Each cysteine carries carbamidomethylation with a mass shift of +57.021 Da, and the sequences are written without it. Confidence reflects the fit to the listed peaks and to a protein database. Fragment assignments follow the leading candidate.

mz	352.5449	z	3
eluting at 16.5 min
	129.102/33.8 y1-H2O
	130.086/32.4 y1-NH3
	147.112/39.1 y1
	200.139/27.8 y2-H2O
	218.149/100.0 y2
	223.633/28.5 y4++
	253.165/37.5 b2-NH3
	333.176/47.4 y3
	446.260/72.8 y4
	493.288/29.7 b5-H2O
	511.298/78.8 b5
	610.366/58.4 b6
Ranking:
  LRPGSVLDAK, 99%
Elemental formula: C46H82N14O14
Mass error: -0.6 ppm
Share of listed intensity explained: 100%

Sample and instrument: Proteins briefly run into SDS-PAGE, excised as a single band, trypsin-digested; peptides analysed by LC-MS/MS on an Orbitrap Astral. Sample details: material: biological traces on historical clothing; extract: SDS-PAGE single band, trypsin digest. The sample was digested using trypsin. Tandem mass spectra were obtained on Orbitrap Astral.